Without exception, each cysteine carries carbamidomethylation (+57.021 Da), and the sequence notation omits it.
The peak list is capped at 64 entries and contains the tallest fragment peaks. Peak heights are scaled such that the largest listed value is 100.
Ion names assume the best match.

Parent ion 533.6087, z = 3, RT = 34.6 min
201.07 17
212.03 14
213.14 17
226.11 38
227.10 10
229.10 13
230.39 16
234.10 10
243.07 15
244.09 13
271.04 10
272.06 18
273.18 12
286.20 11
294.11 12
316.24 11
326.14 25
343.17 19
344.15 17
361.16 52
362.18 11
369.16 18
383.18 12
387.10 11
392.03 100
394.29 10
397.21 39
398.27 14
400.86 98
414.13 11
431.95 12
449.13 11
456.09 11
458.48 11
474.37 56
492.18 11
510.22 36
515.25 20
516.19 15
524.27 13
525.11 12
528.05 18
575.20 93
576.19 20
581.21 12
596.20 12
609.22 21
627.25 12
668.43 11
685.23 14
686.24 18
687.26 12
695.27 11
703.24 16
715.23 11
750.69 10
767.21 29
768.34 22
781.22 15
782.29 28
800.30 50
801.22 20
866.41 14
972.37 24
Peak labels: 361.16: y3, 474.37: y4, 575.20: y5, 703.24: y6, 800.30: y7, 458.48: y8^2, 972.37: y9, 243.07: b4, 627.25: b8, 272.06: y2-H2O, 685.23: y6-H2O, 686.24: y6-NH3, 782.29: y7-H2O, 326.14: b5-H2O, 397.21: b6-H2O, 510.22: b7-H2O, 362.18: y3 iso1, 398.27: b6-H2O iso1, 576.19: y5 iso1, 801.22: y7 iso1
Rank 1: GGAGTALVGDPQTIADR (99%)
Modifications: none
Monoisotopic mass: 1597.8060 Da
Explained intensity: 42%
Species: Bacillus subtilis

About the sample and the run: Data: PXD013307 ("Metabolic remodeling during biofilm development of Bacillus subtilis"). The sample derives from Bacillus subtilis subsp. subtilis NCIB 3610 = ATCC 6051 = DSM 10. The sample: strain: NCIB 3610; material: pellicle biofilm cells; time: 28 h. The peptides result from digestion with trypsin. How were the ions fragmented? By HCD. Fragment m/z values are accurate only to about 0.5.